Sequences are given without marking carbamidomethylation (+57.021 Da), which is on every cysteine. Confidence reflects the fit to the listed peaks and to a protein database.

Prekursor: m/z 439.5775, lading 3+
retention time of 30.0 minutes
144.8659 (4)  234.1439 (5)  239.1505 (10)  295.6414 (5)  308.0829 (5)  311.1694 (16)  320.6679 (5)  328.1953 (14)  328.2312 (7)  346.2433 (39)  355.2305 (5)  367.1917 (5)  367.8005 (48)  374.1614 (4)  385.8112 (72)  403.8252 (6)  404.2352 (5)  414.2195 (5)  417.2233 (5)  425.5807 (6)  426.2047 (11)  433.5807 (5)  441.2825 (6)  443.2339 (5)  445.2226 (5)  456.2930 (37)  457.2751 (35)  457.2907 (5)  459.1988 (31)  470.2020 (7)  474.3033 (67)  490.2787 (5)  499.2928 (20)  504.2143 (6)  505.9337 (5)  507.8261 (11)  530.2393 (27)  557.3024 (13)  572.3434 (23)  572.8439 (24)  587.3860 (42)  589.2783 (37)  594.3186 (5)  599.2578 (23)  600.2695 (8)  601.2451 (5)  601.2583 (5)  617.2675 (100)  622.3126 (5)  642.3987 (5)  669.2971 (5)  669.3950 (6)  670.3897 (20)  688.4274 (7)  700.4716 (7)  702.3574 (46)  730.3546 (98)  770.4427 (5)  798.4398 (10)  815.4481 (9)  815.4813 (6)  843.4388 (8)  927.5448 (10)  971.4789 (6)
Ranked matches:
- [Acetyl]-MERASLIQKAK, probability 0.90
Mods: acetylation on the N-terminus; Formula: C56H101N17O17S; Calculated monoisotopic mass: 1315.7282 Da; Bond coverage: 8 of 10; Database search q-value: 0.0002; Order taken from the database: K9-K11
Annotation: 328.1953 (internal QKA), 328.2312 (y3-H2O), 346.2433 (y3), 355.2305 (internal LIQ), 433.5807 (precursor-H2O+++), 441.2825 (internal IQKA), 456.2930 (y4-H2O), 457.2751 (y4-NH3), 459.1988 (b3), 474.3033 (y4), 507.8261 (y9++), 530.2393 (b4), 572.3434 (y10++), 572.8439 (y10++ 13C), 587.3860 (y5), 589.2783 (a5), 599.2578 (b5-H2O), 617.2675 (b5), 700.4716 (y6), 702.3574 (a6), 730.3546 (b6), 815.4481 (a7), 843.4388 (b7)

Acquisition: Sampled organism(s): Homo sapiens. The sample: strain: FreeStyle 293-F; material: cells; treatment: vehicle (DMSO); time: 10 min. For digestion, trypsin was used.